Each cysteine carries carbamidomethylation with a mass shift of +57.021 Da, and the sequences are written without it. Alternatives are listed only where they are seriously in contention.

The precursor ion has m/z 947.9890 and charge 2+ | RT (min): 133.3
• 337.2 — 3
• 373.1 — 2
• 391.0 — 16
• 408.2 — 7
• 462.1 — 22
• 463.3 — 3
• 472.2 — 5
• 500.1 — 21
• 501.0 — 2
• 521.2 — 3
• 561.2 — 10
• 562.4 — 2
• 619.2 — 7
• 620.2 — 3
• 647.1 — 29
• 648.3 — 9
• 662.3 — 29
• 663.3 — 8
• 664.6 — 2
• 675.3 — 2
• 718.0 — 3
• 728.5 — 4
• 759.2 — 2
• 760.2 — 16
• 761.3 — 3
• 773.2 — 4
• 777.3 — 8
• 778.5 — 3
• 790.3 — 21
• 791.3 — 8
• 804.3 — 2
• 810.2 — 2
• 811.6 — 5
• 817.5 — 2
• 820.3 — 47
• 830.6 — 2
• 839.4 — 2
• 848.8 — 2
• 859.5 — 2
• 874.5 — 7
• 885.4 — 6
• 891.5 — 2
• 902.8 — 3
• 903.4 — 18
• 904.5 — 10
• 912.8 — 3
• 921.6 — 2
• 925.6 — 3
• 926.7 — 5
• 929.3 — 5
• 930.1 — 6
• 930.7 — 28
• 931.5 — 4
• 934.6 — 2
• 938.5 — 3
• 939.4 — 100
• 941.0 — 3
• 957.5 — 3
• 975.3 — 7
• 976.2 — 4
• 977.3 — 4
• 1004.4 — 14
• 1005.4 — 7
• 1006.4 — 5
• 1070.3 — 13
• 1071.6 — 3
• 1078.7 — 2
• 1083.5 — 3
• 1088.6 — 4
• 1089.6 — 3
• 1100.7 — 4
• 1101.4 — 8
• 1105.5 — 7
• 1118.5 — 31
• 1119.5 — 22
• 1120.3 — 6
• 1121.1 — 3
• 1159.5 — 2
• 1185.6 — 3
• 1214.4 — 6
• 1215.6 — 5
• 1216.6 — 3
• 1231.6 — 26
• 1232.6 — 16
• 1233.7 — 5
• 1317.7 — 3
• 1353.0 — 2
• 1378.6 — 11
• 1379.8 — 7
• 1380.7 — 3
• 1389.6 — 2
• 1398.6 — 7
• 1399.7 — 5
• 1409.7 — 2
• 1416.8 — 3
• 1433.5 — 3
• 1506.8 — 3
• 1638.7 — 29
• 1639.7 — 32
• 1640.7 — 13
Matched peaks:
| m/z | ion |
|---|---|
| 391.0 | y3 |
| 462.1 | y4 |
| 561.2 | y5 |
| 662.3 | y6 |
| 790.3 | y7 |
| 903.4 | y8 |
| 1004.4 | y9 |
| 1118.5 | y10 |
| 1231.6 | y11 |
| 1378.6 | y12 |
| 1638.7 | y14 |
| 820.3 | y14++ |
| 777.3 | b6 |
| 891.5 | b7 |
| 1105.5 | b9 |
| 373.1 | y3-H2O |
| 885.4 | y8-H2O |
| 1101.4 | y10-NH3 |
| 337.2 | b3-NH3 |
| 500.1 | b4-NH3 |
| 647.1 | b5-NH3 |
| 759.2 | b6-H2O |
| 760.2 | b6-NH3 |
| 874.5 | b7-NH3 |
| 975.3 | b8-NH3 |
| 939.4 | precursor-H2O++ |
| 463.3 | y4 iso1 |
| 501.0 | b4-NH3 iso1 |
| 648.3 | b5-NH3 iso1 |
| 663.3 | y6 iso1 |
| 761.3 | b6-NH3 iso1 |
| 778.5 | b6 iso1 |
| 791.3 | y7 iso1 |
| 904.5 | y8 iso1 |
| 976.2 | b8-NH3 iso1 |
| 1005.4 | y9 iso1 |
| 1119.5 | y10 iso1 |
| 1232.6 | y11 iso1 |
| 1379.8 | y12 iso1 |
| 1639.7 | y14 iso1 |
Candidate: QQPYFLNTLQTVASER
Match confidence: very high, 99%
Alternatives: -
PTMs: none
Bond coverage: 11 of 15

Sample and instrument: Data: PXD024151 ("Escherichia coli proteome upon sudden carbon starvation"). Sample: Escherichia coli. The study compares the proteome of Escherichia coli in exponential growth in LB with cells that were suddenly shifted to carbon-free M9 salts for 4 hours. Each condition has two biological replicates, analysed label-free. Sample conditions: material: cells. Digestion protease: trypsin. Peptides were fragmented with CID and the spectra were recorded on LTQ Orbitrap Elite. MS2 resolution: low (0.5 m/z tolerance).